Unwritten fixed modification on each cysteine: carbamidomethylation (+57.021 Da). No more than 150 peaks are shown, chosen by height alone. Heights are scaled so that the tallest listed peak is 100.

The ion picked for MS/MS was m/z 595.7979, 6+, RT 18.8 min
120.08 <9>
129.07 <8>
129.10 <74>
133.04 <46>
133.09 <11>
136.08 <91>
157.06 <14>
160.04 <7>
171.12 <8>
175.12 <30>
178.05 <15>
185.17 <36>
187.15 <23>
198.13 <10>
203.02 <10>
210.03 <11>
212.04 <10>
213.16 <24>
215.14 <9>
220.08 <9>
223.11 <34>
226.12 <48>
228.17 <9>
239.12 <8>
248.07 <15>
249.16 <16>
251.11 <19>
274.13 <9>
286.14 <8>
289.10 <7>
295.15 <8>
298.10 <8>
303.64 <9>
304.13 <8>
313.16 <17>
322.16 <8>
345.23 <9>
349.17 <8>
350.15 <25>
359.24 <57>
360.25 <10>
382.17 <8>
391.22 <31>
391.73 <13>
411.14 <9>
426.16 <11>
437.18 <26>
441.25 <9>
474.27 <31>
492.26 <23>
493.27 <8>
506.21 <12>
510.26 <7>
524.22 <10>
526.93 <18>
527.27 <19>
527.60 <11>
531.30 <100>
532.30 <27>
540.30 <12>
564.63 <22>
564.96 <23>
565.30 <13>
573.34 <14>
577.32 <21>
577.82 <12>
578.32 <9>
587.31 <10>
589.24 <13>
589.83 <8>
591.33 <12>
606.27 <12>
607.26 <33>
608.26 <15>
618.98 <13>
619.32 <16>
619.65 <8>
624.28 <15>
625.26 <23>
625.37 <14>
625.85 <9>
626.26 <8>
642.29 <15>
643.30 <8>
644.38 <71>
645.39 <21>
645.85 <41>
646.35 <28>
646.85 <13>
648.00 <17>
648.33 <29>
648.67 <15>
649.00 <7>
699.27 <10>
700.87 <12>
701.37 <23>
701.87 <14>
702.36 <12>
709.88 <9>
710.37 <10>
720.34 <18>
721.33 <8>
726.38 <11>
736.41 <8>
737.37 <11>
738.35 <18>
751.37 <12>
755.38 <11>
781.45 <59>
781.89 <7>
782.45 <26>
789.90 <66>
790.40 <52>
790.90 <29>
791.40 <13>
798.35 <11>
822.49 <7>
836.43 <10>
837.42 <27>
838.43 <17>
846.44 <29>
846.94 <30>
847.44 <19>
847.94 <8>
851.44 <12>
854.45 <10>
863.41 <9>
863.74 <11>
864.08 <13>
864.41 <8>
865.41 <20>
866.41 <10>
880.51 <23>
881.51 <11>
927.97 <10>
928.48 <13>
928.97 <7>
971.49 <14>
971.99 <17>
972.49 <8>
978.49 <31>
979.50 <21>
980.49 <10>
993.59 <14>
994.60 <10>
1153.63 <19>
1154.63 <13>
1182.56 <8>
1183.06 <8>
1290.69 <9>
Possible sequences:
1. QTHSSTIVKPQSSSCSYICQHCLVHLGDIAR	fairly confident, 90%
Modified residues: only the fixed ones
Formula: C149H241N47O49S3
Monoisotopic mass: 3568.6973 Da
Share of listed intensity explained: 76%
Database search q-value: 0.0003
Protein: Nonsense-mediated mRNA decay factor SMG7 (Smg7, Q5RJH6)
Position in protein: 133-163
Peaks accounted for: 133.04 immonium C(cam), 136.08 immonium Y, 171.12 internal LG, 175.12 y1, 185.17 internal IV-CO, 187.15 internal TI-CO, 198.13 internal PQ-CO, 213.16 internal IV, 215.14 internal TI, 220.08 internal SC-CO, 223.11 internal SY-CO, 226.12 internal PQ, 228.17 internal VK, 239.12 internal TH, 248.07 internal SC, 251.11 internal SY, 274.13 internal IC, 286.14 internal LGD, 289.10 internal CQ, 298.10 internal HC, 313.16 internal PQS, 349.17 b3-H2O, 350.15 b3-NH3, 359.24 y3, 360.25 y3 isotope, 391.22 y7++, 391.73 y7++ isotope, 411.14 internal CSY, 426.16 internal CQH, 437.18 b4-NH3, 441.25 internal KPQS, 474.27 y4, 524.22 b5-NH3, 526.93 y13+++, 527.27 y13+++ isotope, 527.60 y13+++ 2nd isotope, 531.30 y5, 532.30 y5 isotope, 540.30 b10++, 564.63 y14+++, 564.96 y14+++ isotope, 565.30 y14+++ 2nd isotope, 577.32 y10++, 577.82 y10++ isotope, 578.32 y10++ 2nd isotope, 618.98 y15+++, 619.32 y15+++ isotope, 619.65 y15+++ 2nd isotope, 624.28 b6-H2O, 625.26 b6-NH3, 626.26 b6-NH3 isotope, 642.29 b6, 643.30 b6 isotope, 644.38 y6, 645.39 y6 isotope, 645.85 y11++, 646.35 y11++ isotope, 646.85 y11++ 2nd isotope, 648.00 y16+++, 648.33 y16+++ isotope, 648.67 y16+++ 2nd isotope, 649.00 y16+++ 3rd isotope, 700.87 y12-H2O++, 701.37 y12-NH3++, 701.87 y12-NH3++ isotope, 709.88 y12++, 726.38 b14-NH3++, 737.37 b7-H2O, 738.35 b7-NH3, 755.38 b7, 781.45 y7, 782.45 y7 isotope, 789.90 y13++, 790.40 y13++ isotope, 790.90 y13++ 2nd isotope, 791.40 y13++ 3rd isotope, 836.43 b8-H2O, 837.42 b8-NH3, 838.43 b8-NH3 isotope, 846.44 y14++, 846.94 y14++ isotope, 847.44 y14++ 2nd isotope, 847.94 y14++ 3rd isotope, 854.45 b8, 863.41 y22+++, 863.74 y22+++ isotope, 864.08 y22+++ 2nd isotope, 864.41 y22+++ 3rd isotope, 880.51 y8, 881.51 y8 isotope, 927.97 y15++, 928.48 y15++ isotope, 928.97 y15++ 2nd isotope, 971.49 y16++, 971.99 y16++ isotope, 972.49 y16++ 2nd isotope, 993.59 y9, 994.60 y9 isotope, 1153.63 y10, 1154.63 y10 isotope, 1290.69 y11
Likely interfering peptide: NKDQGTYEDYVEGLR, charge 3, m/z 596.29; its peaks: 345.23 y3, 573.34 y5, 736.41 y6, 851.44 y7

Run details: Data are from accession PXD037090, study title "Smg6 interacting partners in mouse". Organism(s): Mus musculus. Conditions of this sample: material: testis lysate; treatment: immunoprecipitation with anti-SMG7. Protein digestion was performed with trypsin. Fragmentation: HCD; instrument: LTQ Orbitrap Elite.